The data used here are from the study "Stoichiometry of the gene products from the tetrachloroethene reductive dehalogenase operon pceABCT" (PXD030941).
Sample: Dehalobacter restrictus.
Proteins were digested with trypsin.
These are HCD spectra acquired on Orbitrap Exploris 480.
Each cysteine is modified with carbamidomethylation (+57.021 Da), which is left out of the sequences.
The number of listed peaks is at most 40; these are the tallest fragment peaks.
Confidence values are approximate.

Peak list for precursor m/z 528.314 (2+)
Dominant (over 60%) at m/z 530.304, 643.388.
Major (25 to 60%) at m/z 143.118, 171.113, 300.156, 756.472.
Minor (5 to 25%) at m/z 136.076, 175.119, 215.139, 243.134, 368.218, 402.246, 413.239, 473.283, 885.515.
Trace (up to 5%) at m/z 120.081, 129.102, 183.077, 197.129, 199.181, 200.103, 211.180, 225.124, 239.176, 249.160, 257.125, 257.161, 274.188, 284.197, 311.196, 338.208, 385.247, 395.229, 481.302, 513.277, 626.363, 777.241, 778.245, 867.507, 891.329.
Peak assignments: 175.119: y1 +R, 274.188: y2 +V, 402.246: y3 +Q, 473.283: y4 +A, 530.304: y5 +G, 643.388: y6 +L, 756.472: y7 +L, 885.515: y8 +E, 171.113: b2 +GL, 300.156: b3 +E, 413.239: b4 +L, 257.161: y2-NH3, 513.277: y5-NH3, 626.363: y6-NH3, 867.507: y8-H2O, 395.229: b4-H2O, 143.118: a2, 385.247: a4, 200.103: internal AQ, 215.139: internal LE-CO, 225.124: internal LE-H2O, 243.134: internal LE, 257.125: internal GAQ, 284.197: internal LLG
Leading candidate: GLELLGAQVR
Match confidence: secure, 99%
Modified residues: none
Intensity explained: 89%
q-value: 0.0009
Protein: UDP-N-acetylglucosamine 1-carboxyvinyltransferase (murA, A0A857DKA5)